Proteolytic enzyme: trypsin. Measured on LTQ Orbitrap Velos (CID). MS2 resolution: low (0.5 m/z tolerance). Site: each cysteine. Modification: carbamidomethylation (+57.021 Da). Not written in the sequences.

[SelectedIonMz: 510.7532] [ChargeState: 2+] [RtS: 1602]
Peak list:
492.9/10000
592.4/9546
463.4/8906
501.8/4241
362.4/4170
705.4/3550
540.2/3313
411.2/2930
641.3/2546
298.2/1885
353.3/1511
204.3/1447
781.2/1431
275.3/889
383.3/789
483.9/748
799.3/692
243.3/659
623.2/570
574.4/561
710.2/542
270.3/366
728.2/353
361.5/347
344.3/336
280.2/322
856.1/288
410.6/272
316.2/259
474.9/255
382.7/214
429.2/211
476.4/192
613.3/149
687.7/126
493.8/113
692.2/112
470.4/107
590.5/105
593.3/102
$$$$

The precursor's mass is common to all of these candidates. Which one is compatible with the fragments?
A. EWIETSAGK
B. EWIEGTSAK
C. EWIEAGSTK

Answer: A
Matched b and y ions: 9 for A, 6 for B and 6 for C.

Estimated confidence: high, 99%
Explained peaks: y_2 at 204.3 | y_3 at 275.3 | b_2-18 at 298.2 | b_2 at 316.2 | y_4-18 at 344.3 | y_7^2 at 353.3 | y_4 at 362.4 | b_3-18 at 411.2 | b_3 at 429.2 | y_5 at 463.4 | parent-18^2 at 501.8 | y_6-18 at 574.4 | y_6 at 592.4 | y_6+i at 593.3 | b_5-18 at 641.3 | y_7 at 705.4